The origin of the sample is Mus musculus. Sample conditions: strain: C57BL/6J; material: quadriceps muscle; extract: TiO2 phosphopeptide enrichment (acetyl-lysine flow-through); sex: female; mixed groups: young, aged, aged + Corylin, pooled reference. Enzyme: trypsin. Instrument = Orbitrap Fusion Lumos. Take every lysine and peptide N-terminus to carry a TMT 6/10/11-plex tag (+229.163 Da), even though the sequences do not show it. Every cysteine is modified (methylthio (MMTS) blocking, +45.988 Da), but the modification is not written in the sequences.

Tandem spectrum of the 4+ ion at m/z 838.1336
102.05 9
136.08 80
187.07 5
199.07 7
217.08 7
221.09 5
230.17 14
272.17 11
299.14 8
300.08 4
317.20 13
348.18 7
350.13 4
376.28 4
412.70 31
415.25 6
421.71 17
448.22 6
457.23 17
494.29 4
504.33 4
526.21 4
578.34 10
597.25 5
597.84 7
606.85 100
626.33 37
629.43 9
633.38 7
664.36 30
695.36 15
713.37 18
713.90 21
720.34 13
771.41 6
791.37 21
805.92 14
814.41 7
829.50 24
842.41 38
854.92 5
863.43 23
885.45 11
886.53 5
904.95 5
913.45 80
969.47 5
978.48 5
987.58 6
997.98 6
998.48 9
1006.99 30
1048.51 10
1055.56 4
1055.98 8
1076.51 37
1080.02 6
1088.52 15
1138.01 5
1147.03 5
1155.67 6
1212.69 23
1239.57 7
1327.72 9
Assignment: SPPDSEAYYGETDS(+79.97)DVDGPATQEKPR
Chance of being right: 0.99
Other candidates: none
Modifications: phosphorylation on S14 | Molecular formula: C134[13C]8H216N33[15N]2O56P | Explained intensity: 78% | Backbone bonds with an ion: 16 of 25 | Source protein: Synaptopodin 2-like protein (Synpo2l, Q8BWB1) | Protein positions: 127-152 | Organism: Mus musculus | Measured neutral mass: 3348.505 Da | Residues whose order the peaks leave open: P2-D4, G10-S14, P19-A20, Q22-E23, P25-R26
Assignments: y9++ = 606.85 | b7 = 913.45 | immonium Y = 136.08 | b6 = 842.41 | b8 = 1076.51 | b4 = 626.33 | y17-H3PO4++ = 1006.99 | y10++ = 664.36 | y9 = 1212.69 | y14-H3PO4++ = 863.43 | y11++ = 713.90 | b5 = 713.37 | b5-H2O = 695.36 | y18-H3PO4++ = 1088.52 | whole tag = 230.17 | y13-H3PO4++ = 805.92 | b1 = 317.20 | a7 = 885.45 | y2 = 272.17 | y8++ = 578.34 | a8 = 1048.51 | immonium E = 102.05 | y3 = 629.43 | y10 = 1327.72 | y17++ = 1055.98 | a6 = 814.41 | SE-H2O internal = 199.07 | b9 = 1239.57 | y9-H2O++ = 597.84 | SE internal = 217.08 | y8 = 1155.67 | y6 = 987.58 | y12++ = 771.41 | y16-H3PO4++ = 978.48 | y5 = 886.53 | PPDSEA internal = 597.25 | GE internal = 187.07 | YG internal = 221.09 | YGE internal = 350.13 | y6++ = 494.29 | PPDSE internal = 526.21